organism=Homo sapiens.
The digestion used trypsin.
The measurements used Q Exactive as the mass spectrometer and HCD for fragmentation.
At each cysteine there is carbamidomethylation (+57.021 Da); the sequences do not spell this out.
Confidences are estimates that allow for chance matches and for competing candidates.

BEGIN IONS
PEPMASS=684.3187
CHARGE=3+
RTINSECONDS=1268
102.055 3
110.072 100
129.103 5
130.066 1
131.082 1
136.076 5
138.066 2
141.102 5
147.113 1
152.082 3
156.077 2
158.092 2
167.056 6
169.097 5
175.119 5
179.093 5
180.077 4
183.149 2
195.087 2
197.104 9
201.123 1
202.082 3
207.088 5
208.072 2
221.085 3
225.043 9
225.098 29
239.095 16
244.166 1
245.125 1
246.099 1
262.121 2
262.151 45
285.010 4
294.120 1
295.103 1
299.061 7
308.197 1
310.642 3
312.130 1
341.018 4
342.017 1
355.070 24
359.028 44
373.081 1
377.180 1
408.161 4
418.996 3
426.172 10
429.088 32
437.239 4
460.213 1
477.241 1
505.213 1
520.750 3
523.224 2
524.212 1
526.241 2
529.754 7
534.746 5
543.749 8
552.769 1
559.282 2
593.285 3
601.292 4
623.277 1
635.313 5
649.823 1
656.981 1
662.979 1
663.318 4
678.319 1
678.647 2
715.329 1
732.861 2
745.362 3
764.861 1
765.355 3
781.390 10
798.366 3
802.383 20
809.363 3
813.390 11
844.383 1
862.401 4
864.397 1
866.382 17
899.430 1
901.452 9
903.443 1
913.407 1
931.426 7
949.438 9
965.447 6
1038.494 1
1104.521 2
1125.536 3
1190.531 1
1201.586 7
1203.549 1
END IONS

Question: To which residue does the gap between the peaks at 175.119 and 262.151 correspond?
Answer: The peaks are 87.032 apart, matching serine (S) with residue mass 87.032.

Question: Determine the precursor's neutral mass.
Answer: 2049.934 Da. Working: subtract the proton mass 1.00728 from the m/z, then multiply by 3.

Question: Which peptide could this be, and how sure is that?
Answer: {"HSSNPPLESHVGWVM[Oxidation]DSR": "99%"}

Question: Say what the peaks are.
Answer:
  175.119 y1
  262.151 y2
  377.180 y3
  524.212 y4
  623.277 y5
  809.363 y6
  866.382 y7
  965.447 y8
  764.861 y13++
  813.390 y14++
  225.098 b2
  312.130 b3
  426.172 b4
  523.224 b5
  262.121 b5++
  310.642 b6++
  862.401 b8
  949.438 b9
  543.749 b10++
  593.285 b11++
  158.092 y1-NH3
  245.125 y2-NH3
  460.213 y4-CH4SO
  559.282 y5-CH4SO
  745.362 y6-CH4SO
  802.383 y7-CH4SO
  901.452 y8-CH4SO
  1125.536 y10-CH4SO
  732.861 y13-CH4SO++
  781.390 y14-CH4SO++
  207.088 b2-H2O
  294.120 b3-H2O
  408.161 b4-H2O
  505.213 b5-H2O
  844.383 b8-H2O
  931.426 b9-H2O
  534.746 b10-H2O++
  197.104 a2
  678.319 p-H2O+++
  678.647 p-NH3+++
  202.082 SN internal
  308.197 PPL internal
  437.239 PPLE internal
  102.055 immonium E
  110.072 immonium H

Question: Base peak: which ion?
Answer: m/z 110.072 is due to immonium H, that is, the immonium ion of histidine.